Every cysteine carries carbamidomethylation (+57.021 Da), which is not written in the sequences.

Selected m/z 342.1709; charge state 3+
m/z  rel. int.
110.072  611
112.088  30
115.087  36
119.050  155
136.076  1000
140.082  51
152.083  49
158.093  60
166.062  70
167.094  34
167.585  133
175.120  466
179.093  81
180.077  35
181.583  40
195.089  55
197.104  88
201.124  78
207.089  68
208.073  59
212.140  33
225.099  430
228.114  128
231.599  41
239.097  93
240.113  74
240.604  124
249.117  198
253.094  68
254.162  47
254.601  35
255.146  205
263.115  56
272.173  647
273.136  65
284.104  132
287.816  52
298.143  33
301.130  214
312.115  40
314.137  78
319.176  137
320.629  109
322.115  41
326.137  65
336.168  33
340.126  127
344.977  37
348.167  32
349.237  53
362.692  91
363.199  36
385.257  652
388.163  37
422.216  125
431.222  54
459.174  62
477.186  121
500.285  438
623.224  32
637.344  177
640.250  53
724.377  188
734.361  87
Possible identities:
#1 YHSHDLPR: firm, 99%
Molecular formula: C45H65N15O13 | Monoisotopic mass: 1023.4886 Da | Share of listed intensity explained: 74% | Backbone bonds with an ion: 7 of 7 | Source protein: Alpha-1,3-mannosyl-glycoprotein 4-beta-N-acetylglucosaminyltransferase C (MGAT4C, Q9UBM8) | Position in protein: 264-271 | Taxon: Homo sapiens | Measured neutral mass: 1023.491 Da
Fragment ions: 175.12 -> y1, 272.17 -> y2, 385.26 -> y3, 500.29 -> y4, 637.34 -> y5, 319.18 -> y5++, 724.38 -> y6, 362.69 -> y6++, 431.22 -> y7++, 287.82 -> y7+++, 301.13 -> b2, 388.16 -> b3, 263.12 -> b4++, 640.25 -> b5, 320.63 -> b5++, 158.09 -> y1-NH3, 254.16 -> y2-H2O, 255.15 -> y2-NH3, 422.22 -> y7-H2O++, 273.14 -> a2, 336.17 -> precursor-H2O+++, 197.10 -> HS-CO internal, 207.09 -> HS-H2O internal, 225.10 -> HS internal, 253.09 -> HD internal, 322.12 -> SHD-H2O internal, 340.13 -> SHD internal, 477.19 -> HSHD internal, 110.07 -> imm H, 112.09 -> imm R-NH3, 136.08 -> imm Y

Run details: Sample origin: Homo sapiens. Fragmented using HCD.